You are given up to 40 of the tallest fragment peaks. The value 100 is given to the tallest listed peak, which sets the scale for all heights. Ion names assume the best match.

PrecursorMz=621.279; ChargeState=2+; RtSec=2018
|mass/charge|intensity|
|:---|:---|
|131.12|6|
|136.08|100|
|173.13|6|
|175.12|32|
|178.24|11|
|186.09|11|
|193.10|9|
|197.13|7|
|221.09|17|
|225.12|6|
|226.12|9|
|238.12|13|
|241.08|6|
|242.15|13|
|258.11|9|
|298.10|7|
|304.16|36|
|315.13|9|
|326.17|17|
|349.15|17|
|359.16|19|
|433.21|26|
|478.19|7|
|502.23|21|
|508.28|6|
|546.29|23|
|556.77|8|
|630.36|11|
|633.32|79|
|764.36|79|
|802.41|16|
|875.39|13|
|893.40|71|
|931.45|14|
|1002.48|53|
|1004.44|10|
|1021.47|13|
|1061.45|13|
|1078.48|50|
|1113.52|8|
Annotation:
136.08  imm Y
175.12  y1
186.09  internal GQ
193.10  a2
221.09  b2
258.11  internal QE
304.16  y2
315.13  internal GQE
349.15  b3
433.21  y3
478.19  b4
502.23  y8-H2O++
546.29  y4
633.32  y5
764.36  y6
875.39  y7-H2O
893.40  y7
1004.44  y8-NH3
1021.47  y8
1061.45  y9-NH3
1078.48  y9
Shortlist:
  YGQEMSIEER: 0.99
Elemental formula: C51H80N14O20S | Backbone bonds with an ion: 9 of 9 | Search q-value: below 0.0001 | From protein: Xylose isomerase (Moth_2026, Q2RGW7) | Residues: 47-56 | Taxon: Moorella thermoacetica | Measured neutral mass: 1240.543 Da

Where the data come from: The analysed material came from Moorella thermoacetica ATCC 39073. Conditions of this sample: strain: ATCC 39073. For digestion, trypsin was used. Note that the data were acquired on Orbitrap Fusion Lumos with HCD fragmentation.